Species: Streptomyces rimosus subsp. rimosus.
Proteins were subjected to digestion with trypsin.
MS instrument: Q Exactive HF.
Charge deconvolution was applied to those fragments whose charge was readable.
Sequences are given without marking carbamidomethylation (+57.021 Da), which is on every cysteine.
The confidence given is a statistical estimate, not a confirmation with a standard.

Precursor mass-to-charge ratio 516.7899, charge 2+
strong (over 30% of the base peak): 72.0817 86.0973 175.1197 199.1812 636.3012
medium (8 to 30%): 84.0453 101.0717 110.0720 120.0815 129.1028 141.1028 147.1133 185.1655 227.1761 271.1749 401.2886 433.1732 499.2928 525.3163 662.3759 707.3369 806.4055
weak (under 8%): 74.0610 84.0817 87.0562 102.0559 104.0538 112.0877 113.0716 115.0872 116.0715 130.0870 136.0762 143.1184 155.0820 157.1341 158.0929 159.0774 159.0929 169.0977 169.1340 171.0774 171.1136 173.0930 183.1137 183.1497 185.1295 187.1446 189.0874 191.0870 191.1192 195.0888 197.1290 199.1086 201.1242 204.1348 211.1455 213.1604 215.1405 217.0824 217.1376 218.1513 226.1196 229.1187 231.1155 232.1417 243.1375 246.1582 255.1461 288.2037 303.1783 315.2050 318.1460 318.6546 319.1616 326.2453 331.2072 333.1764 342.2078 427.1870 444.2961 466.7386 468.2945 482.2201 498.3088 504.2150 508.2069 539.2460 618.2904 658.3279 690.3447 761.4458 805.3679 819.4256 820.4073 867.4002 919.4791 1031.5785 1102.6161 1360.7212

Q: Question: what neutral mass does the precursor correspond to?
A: With 1.00728 as the proton mass, (m/z − 1.00728) × 2 = 1031.565 Da.

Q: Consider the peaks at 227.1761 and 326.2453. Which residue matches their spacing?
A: Spacing 99.0692 -> valine (V), residue mass 99.0684.

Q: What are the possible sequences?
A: ILVAPGYDGK
How sure: secure, 99%
Other possibilities: none found

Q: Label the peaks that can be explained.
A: 147.11 y1, 204.13 y2, 319.16 y3, 482.22 y4, 539.25 y5, 636.30 y6, 318.65 y6^2, 707.34 y7, 806.41 y8, 227.18 b2, 326.25 b3, 129.10 y1-H2O, 130.09 y1-NH3, 618.29 y6-H2O, 199.18 a2, 141.10 internal AP-CO, 143.12 internal VA-CO, 155.08 internal PG, 169.10 internal AP, 171.11 internal VA, 185.17 internal LV-CO, 213.16 internal LV, 226.12 internal APG, 318.15 internal PGY, 433.17 internal PGYD, 72.08 imm(V), 84.08 imm(K-NH3), 86.10 imm(L/I), 136.08 imm(Y)